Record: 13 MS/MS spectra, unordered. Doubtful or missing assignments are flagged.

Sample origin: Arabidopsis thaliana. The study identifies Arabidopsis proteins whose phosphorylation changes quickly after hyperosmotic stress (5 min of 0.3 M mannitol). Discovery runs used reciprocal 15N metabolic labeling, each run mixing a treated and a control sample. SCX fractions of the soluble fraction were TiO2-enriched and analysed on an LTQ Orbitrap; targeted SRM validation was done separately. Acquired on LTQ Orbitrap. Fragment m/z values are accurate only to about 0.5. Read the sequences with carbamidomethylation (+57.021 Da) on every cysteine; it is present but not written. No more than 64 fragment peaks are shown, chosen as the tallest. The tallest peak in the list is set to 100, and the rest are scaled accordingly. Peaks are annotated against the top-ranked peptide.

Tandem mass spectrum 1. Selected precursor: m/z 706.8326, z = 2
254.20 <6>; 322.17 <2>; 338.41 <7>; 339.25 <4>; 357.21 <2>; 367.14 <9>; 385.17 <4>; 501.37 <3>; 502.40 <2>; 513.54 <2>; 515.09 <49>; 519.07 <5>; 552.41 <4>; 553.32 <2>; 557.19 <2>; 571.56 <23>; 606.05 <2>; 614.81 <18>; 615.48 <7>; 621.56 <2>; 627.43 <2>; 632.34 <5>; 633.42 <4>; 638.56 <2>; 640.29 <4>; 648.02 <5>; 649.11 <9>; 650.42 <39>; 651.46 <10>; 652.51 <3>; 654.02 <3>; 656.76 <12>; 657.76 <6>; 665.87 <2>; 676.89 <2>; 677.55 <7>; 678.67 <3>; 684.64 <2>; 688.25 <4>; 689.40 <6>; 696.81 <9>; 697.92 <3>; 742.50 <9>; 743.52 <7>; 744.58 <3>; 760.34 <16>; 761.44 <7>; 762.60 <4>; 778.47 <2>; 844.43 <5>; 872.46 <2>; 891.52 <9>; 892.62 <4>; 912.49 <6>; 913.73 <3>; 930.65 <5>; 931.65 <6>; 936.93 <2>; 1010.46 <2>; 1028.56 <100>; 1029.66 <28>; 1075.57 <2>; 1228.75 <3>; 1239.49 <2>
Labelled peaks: {"y2": 338.41, "y5": 677.55, "y6": 844.43, "y7": 931.65, "y8": 1028.56, "y8²⁺": 515.09, "y9²⁺": 571.56, "y10": 1228.75, "y10²⁺": 614.81, "b10": 1075.57, "y8-H3PO4": 930.65, "b3-H2O": 254.20, "b7-H3PO4": 638.56, "y5 isotope": 678.67, "y8 isotope": 1029.66}
Assignment: AISLPSS[Phospho]PQNYR
Probability: 0.90
Next best: AISLPS[Phospho]SPQNYR 0.05
The site of the modification is ambiguous.

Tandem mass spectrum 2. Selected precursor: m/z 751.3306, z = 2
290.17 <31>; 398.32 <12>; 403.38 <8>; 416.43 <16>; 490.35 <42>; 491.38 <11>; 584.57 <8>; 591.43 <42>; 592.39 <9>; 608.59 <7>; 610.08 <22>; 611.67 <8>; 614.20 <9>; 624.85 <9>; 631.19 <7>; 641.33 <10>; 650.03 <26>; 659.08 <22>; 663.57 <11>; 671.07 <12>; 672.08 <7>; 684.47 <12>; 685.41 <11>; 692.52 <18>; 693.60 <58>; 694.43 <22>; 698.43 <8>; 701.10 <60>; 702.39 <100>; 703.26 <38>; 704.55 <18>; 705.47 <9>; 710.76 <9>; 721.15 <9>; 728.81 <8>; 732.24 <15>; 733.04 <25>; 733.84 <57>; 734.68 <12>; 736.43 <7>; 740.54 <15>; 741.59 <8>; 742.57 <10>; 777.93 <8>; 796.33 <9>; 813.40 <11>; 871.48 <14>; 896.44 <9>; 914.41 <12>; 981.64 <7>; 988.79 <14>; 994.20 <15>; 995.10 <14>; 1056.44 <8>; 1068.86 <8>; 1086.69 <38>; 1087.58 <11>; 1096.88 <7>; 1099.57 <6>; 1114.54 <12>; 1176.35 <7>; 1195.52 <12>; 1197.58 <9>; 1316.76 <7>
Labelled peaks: {"y2": 290.17, "y3": 403.38, "y4": 490.35, "y5": 591.43, "y6": 704.55, "y7": 871.48, "y9": 1086.69, "y10²⁺": 608.59, "y11": 1316.76, "y11²⁺": 659.08, "b4": 416.43, "b6": 631.19, "b10": 1099.57, "y8-H2O": 981.64, "y9-H3PO4": 988.79, "y10-H2O": 1197.58, "y11-H3PO4²⁺": 610.08, "b4-H2O": 398.32, "b8-H3PO4": 813.40, "b9-H3PO4": 914.41, "b11-H3PO4": 1114.54, "b11-NH3": 1195.52, "precursor-H3PO4²⁺": 702.39, "precursor-H2O²⁺": 742.57, "y4 isotope": 491.38, "y5 isotope": 592.39, "y6 isotope": 705.47, "y9 isotope": 1087.58}
Assignment: NATESQS[Phospho]LTSIDR
Probability: 0.99
Next best: none in contention
Protein's organism: Arabidopsis thaliana

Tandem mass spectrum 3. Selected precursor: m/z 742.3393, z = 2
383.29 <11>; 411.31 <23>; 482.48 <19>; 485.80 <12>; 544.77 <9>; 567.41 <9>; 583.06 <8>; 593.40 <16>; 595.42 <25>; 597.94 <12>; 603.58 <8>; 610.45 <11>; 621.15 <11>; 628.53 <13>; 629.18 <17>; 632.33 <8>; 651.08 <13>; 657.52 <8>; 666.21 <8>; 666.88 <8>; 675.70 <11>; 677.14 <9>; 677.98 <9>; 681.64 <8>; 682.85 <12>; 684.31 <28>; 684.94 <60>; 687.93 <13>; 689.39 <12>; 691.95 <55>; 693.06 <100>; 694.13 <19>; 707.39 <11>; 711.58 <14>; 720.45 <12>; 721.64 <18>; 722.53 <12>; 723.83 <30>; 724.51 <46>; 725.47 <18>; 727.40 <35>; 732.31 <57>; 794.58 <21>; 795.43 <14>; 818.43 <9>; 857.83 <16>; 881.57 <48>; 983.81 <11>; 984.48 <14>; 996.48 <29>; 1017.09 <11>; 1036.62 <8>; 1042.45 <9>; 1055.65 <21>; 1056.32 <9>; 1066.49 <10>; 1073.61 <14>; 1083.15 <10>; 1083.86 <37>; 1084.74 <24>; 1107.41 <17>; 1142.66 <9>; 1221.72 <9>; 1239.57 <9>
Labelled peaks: {"y3": 411.31, "y4": 482.48, "y5": 595.42, "y8": 794.58, "y9": 881.57, "y10": 996.48, "y11": 1083.86, "y13²⁺": 628.53, "b6": 603.58, "b9": 818.43, "b12": 1073.61, "y7-NH3": 720.45, "b4-H2O": 383.29, "b12-H2O": 1055.65, "b13-H3PO4": 1142.66, "precursor-H3PO4²⁺": 693.06, "y8 isotope": 795.43, "y11 isotope": 1084.74}
Assignment: LDTASDSGAAIAS[Phospho]PK
Probability: 0.99
Next best: none in contention
Protein's organism: Arabidopsis thaliana

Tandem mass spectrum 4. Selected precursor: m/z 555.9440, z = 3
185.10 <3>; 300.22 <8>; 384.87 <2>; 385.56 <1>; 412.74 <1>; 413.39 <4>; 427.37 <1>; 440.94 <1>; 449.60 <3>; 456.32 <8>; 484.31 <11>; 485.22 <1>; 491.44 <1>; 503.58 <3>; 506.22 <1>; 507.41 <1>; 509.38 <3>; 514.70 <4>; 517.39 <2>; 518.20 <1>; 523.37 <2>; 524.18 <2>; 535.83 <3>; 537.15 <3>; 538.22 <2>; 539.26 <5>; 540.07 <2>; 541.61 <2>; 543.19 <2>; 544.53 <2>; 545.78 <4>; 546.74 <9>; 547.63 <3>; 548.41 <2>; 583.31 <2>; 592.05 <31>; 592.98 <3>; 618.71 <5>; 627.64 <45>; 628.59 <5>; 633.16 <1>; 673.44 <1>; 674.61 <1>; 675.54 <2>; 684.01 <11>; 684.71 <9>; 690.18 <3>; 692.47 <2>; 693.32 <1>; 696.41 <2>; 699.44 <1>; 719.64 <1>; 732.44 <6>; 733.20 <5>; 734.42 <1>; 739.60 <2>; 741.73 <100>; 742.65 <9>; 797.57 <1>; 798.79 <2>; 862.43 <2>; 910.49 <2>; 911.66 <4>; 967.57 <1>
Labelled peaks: {"y5": 583.31, "y11²⁺": 592.05, "y12²⁺": 627.64, "y13²⁺": 684.01, "y14²⁺": 741.73, "b2": 185.10, "b3": 300.22, "b4": 413.39, "y14-H3PO4²⁺": 692.47, "b5 or y9²⁺": 484.31}
Assignment: ALDLASKPEGTGT[Phospho]PTK
Probability: 0.75
Next best: ALDLASKPEGTGTPT[Phospho]K 0.15
The site of the modification is ambiguous.
Protein's organism: Arabidopsis thaliana

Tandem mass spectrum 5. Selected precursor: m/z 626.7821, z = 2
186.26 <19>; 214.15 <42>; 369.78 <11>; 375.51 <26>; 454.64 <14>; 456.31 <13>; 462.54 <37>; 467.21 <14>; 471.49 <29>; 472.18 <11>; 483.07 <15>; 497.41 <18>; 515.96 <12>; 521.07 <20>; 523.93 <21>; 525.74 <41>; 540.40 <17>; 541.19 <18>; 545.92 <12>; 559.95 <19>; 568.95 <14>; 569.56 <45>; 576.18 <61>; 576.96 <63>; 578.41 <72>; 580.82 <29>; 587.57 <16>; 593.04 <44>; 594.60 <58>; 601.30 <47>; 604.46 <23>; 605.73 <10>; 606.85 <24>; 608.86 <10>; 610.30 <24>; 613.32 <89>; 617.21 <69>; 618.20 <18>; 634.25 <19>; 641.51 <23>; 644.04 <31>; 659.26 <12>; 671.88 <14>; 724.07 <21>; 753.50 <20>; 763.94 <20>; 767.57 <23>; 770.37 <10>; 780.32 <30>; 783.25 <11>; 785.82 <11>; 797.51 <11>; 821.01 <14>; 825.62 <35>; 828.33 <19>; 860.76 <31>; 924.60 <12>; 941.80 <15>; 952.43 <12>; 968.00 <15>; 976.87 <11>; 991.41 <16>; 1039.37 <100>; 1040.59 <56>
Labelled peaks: {"y5": 601.30, "y8": 952.43, "y9": 1039.37, "b2": 214.15, "b9": 991.41, "b5-H3PO4": 467.21, "b6-H2O": 634.25, "b8-H3PO4": 780.32, "a2": 186.26}
Assignment: NVSS[Phospho]PSPEISR
Probability: 0.50
Next best: NVSSPS[Phospho]PEISR 0.45
The site of the modification is ambiguous.
Protein's organism: Arabidopsis thaliana

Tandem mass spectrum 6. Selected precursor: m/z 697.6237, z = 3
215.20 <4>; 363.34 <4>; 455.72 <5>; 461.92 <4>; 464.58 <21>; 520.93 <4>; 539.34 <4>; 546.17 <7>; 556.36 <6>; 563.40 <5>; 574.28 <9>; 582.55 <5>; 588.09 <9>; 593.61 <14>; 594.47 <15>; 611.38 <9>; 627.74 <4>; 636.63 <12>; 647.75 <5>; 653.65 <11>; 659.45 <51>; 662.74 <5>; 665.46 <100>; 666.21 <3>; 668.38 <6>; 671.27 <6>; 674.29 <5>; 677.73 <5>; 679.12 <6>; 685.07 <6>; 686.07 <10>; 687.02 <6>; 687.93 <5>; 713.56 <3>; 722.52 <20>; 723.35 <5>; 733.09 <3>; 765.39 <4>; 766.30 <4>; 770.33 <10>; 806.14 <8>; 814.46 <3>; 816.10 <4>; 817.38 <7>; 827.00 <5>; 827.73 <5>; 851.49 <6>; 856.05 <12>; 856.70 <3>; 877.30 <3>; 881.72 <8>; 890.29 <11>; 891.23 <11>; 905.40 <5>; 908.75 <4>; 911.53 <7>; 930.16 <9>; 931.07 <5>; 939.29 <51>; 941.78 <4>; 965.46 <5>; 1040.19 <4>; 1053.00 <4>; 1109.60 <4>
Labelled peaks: {"y3": 363.34, "y4": 464.58, "y5": 593.61, "y6": 722.52, "y7": 851.49, "y14²⁺": 770.33, "y15²⁺": 827.00, "y17²⁺": 939.29, "b2": 215.20, "b6": 668.38, "b8": 911.53, "b15²⁺": 814.46, "y17-H3PO4²⁺": 890.29, "y17-H2O²⁺": 930.16, "b10-NH3": 1109.60, "b13-H3PO4²⁺": 636.63, "b15-H3PO4²⁺": 765.39, "b16-H3PO4²⁺": 816.10, "y6 isotope": 723.35}
Assignment: TLS[Phospho]GNDKDQSGGEEETTSR
Probability: 0.80
Next best: TLSGNDKDQS[Phospho]GGEEETTSR 0.15
The site of the modification is ambiguous.
Protein's organism: Arabidopsis thaliana

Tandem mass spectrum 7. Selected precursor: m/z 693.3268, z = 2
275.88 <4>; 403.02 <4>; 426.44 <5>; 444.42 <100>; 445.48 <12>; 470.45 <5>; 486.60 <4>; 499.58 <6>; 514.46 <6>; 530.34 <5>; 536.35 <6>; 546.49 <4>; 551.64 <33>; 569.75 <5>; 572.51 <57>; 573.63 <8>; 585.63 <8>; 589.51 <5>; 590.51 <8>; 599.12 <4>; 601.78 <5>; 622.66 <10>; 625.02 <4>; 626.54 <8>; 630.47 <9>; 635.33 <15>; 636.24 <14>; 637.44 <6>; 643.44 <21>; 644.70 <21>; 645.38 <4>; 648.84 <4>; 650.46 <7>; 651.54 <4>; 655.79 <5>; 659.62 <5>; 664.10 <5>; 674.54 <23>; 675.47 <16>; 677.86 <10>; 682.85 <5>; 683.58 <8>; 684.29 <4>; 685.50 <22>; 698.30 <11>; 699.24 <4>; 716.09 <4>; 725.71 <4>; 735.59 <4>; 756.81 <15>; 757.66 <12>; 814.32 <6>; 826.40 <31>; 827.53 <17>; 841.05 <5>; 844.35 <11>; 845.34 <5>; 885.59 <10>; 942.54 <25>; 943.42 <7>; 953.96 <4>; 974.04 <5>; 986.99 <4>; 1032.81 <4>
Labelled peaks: {"y4": 444.42, "y5": 572.51, "y6": 685.50, "y8": 885.59, "y9": 1032.81, "b5": 630.47, "b8": 942.54, "y4-H2O": 426.44, "y10-H3PO4²⁺": 551.64, "precursor-H3PO4²⁺": 644.70, "y4 isotope": 445.48, "y5 isotope": 573.63, "b8 isotope": 943.42}
Assignment: VSS[Phospho]FEALQPATR
Probability: 0.65
Next best: VS[Phospho]SFEALQPATR 0.35
The site of the modification is ambiguous.

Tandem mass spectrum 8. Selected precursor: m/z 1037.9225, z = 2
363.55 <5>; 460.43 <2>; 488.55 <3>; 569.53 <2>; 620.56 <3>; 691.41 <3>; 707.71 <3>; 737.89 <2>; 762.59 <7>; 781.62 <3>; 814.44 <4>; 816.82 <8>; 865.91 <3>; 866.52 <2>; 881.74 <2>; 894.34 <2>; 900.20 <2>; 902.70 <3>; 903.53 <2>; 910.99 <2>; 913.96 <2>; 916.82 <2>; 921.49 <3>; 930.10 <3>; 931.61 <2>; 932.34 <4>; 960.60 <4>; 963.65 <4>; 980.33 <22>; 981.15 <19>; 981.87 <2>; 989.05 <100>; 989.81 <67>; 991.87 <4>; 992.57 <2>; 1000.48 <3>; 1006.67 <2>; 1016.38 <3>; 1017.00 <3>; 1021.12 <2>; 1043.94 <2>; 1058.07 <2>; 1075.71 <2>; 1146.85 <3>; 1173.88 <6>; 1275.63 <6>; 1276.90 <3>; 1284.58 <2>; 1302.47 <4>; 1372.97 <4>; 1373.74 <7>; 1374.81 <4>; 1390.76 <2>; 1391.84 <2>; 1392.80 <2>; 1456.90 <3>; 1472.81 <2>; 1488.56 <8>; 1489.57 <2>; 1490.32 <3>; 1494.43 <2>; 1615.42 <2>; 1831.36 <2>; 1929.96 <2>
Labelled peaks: {"y3": 363.55, "y5": 620.56, "y6": 691.41, "y7": 762.59, "y12": 1373.74, "y13": 1488.56, "y17²⁺": 930.10, "y18²⁺": 980.33, "b5": 488.55, "b9": 902.70, "b11": 1146.85, "y9-H3PO4": 960.60, "y10-H3PO4": 1075.71, "y12-H3PO4": 1275.63, "y13-H3PO4": 1390.76, "y16-H3PO4²⁺": 816.82, "y18-H3PO4²⁺": 931.61, "b6-H2O": 569.53, "precursor-H3PO4²⁺": 989.05, "b9 isotope": 903.53, "y12 isotope": 1374.81, "y13 isotope": 1489.57}
Assignment: DTEAAVDAEDES[Phospho]AAEKSEK
Probability: 0.98
Next best: none in contention
Protein's organism: Arabidopsis thaliana

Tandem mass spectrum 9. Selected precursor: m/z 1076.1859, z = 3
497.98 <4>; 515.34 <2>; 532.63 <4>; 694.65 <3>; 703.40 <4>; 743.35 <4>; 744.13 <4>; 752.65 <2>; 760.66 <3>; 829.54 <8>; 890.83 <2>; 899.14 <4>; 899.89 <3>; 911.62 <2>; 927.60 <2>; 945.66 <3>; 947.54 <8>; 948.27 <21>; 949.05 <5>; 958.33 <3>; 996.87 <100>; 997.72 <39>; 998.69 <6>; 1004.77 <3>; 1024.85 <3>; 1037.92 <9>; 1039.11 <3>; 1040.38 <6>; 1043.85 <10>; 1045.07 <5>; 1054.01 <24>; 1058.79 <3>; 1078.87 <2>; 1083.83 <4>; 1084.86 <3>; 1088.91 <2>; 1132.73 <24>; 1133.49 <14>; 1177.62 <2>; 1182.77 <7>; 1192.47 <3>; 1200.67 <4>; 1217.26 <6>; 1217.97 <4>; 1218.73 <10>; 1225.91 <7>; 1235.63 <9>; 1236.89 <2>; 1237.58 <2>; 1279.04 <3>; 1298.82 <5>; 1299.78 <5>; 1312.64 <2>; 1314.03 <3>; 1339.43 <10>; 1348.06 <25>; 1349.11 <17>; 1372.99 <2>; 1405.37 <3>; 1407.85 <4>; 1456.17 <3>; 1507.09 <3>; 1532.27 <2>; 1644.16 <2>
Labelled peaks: no ion series assigned
Assignment: unidentified

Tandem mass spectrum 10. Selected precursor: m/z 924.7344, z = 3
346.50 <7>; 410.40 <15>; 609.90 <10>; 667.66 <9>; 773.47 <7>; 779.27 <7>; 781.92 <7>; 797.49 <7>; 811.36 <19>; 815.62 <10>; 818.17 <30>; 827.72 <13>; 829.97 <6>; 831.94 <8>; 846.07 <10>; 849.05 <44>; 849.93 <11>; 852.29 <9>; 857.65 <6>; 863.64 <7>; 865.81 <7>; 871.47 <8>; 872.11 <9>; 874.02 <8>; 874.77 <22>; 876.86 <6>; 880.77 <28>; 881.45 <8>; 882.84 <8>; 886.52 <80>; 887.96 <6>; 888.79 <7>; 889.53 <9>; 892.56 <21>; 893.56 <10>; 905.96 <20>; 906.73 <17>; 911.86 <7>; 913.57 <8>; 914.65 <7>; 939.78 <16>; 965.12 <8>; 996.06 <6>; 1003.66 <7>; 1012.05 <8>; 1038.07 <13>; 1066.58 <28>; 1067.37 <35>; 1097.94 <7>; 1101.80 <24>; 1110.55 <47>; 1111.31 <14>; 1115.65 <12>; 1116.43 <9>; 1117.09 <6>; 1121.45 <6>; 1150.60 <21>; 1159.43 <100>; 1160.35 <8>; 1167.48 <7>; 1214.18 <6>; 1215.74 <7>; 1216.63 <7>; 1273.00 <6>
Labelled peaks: {"y7": 773.47, "y11²⁺": 609.90, "y12²⁺": 667.66, "y15²⁺": 818.17, "y17²⁺": 939.78, "y21²⁺": 1159.43, "y22²⁺": 1215.74, "y23³⁺": 849.05, "b22²⁺": 1214.18, "y19-H3PO4²⁺": 1038.07, "b8-H3PO4": 797.49, "b10-NH3": 1121.45, "a11": 1167.48, "y20²⁺ or b21-H3PO4²⁺": 1115.65, "precursor-H3PO4³⁺": 892.56}
Assignment: EVNISGS[Phospho]QNEGEDDSKETNDVVAQK
Probability: 0.95
Next best: none in contention

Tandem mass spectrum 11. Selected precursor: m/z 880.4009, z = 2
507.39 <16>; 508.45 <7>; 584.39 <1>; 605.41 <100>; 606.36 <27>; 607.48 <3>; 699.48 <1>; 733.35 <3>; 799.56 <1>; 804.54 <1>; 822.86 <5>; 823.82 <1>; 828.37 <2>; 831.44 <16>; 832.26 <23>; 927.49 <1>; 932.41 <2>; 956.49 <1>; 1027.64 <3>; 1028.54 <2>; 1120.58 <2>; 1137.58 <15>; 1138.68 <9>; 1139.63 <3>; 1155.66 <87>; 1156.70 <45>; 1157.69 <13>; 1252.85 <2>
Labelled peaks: {"y5": 605.41, "y6": 733.35, "b5": 584.39, "b6": 699.48, "b7": 828.37, "b8": 956.49, "b9": 1027.64, "b10": 1155.66, "y5-H3PO4": 507.39, "b10-H2O": 1137.58, "precursor-H3PO4²⁺": 831.44, "y5-H3PO4 isotope": 508.45, "y5 isotope": 606.36, "b9 isotope": 1028.54, "b10 isotope": 1156.70}
Assignment: EVQKVDEQAQPPPS[Phospho]Q
Probability: 0.99
Next best: none in contention
Protein's organism: Arabidopsis thaliana

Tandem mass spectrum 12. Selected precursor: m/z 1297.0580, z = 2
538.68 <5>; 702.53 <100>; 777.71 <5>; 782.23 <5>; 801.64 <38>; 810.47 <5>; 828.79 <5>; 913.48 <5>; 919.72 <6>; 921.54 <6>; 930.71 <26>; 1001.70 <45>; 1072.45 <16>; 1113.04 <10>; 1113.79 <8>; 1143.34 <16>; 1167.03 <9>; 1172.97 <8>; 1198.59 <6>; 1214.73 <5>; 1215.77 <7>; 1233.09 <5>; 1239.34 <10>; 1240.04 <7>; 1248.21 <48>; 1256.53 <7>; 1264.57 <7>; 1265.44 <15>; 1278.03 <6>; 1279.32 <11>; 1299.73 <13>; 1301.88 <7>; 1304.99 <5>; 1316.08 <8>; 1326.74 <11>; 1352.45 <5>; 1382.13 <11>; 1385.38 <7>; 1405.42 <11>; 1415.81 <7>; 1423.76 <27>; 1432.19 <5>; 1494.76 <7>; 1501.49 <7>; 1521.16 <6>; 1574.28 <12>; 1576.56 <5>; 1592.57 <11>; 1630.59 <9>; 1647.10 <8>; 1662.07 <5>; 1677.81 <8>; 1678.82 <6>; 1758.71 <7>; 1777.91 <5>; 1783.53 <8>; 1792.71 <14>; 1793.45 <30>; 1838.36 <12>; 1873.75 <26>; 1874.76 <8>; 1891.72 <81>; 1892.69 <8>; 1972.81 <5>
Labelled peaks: no ion series assigned
Assignment: no peptide assigned

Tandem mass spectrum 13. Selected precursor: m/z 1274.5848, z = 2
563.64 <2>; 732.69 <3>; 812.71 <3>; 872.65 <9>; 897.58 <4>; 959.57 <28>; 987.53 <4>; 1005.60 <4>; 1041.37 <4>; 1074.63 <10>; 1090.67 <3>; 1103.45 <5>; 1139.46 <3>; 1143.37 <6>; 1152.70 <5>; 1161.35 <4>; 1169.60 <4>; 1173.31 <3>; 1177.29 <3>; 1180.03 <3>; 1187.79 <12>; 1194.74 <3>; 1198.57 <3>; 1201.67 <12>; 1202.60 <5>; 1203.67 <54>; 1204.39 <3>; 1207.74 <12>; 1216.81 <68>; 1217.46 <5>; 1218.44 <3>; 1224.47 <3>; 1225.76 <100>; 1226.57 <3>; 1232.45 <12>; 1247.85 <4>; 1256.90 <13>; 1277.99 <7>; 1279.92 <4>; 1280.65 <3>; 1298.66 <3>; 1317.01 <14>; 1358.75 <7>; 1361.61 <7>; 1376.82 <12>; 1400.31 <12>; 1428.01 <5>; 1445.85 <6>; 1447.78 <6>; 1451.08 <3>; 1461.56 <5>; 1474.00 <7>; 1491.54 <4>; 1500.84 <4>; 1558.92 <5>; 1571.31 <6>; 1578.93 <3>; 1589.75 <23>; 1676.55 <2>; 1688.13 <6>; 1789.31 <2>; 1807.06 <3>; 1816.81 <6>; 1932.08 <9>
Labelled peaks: {"y8": 872.65, "y9": 959.57, "y10": 1074.63, "y11": 1187.79, "y13": 1445.85, "y14": 1558.92, "y17": 1932.08, "b9": 1103.45, "b10": 1232.45, "b11": 1361.61, "b13": 1589.75, "b9-H3PO4": 1005.60, "b12-H3PO4": 1376.82, "b14-H3PO4": 1578.93, "b21-H3PO4²⁺": 1152.70, "b21²⁺ or y21-H2O²⁺": 1201.67, "precursor-H3PO4²⁺": 1225.76}
Assignment: KGYTS[Phospho]DEELEELDSPLTSIVDK
Probability: 0.60
Next best: KGYT[Phospho]SDEELEELDSPLTSIVDK 0.35
The site of the modification is ambiguous.